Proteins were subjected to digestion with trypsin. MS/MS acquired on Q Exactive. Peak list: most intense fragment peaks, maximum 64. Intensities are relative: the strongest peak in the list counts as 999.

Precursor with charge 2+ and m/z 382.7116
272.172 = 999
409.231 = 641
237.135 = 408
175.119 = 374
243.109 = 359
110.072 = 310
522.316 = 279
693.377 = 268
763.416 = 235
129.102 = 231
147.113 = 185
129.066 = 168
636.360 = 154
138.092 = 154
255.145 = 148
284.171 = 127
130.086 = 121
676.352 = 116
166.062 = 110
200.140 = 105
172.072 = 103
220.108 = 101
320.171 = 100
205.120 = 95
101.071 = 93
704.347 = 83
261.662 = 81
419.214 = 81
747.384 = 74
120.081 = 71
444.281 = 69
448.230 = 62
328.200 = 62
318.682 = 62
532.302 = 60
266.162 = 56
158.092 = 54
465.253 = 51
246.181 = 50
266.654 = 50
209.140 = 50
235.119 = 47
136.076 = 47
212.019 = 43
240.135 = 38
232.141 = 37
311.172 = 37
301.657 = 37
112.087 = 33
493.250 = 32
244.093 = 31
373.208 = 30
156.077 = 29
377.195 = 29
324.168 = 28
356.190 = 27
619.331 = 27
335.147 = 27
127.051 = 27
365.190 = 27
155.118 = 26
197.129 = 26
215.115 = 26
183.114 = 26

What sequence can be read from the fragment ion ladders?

The neutral mass of the precursor (m/z 382.7116, 2+) is 763.409 Da.

From the C-terminus, the y series, with water plus one proton (19.018) as its origin:
y1 175.119: +156.101 = R
y2 272.172: +97.053 = P
y3 409.231: +137.059 = H
y4 522.316: +113.085 = L/I
y5 636.360: +114.044 = N
y6 693.377: +57.017 = G
Between the last y ion and the whole peptide (MH+): 71.04 = A

Beginning at a proton (1.007), read the b ions from the N-terminus:
b ion 129.066: +128.059 = maybe Q, or A + G; order not shown
b ion 243.109: +114.043 = N
b ion 356.190: +113.081 = L/I
b ion 493.250: +137.060 = H
Subtract the last b ion from the whole peptide (MH+, less water): 253.16 = maybe P + R; order not shown

Record: peptide AGNIHPR, matched; mass 763.409 Da, calculated. Telling L from I takes more than these masses.

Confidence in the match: 0.99
Assigned peaks:
ion	m/z
y2	272.172
y3	409.231
y1	175.119
b3	243.109
imm(H)	110.072
y4	522.316
y6	693.377
b2	129.066
y5	636.360
y2-NH3	255.145
y6-NH3	676.352
internal-GN	172.072
a2	101.071
y4²⁺	261.662
a4	328.200
y5²⁺	318.682
y1-NH3	158.092
internal-HP	235.119
imm(R-NH3)	112.087
b5	493.250
b4	356.190
y5-NH3	619.331
internal-NIH	365.190
a3	215.115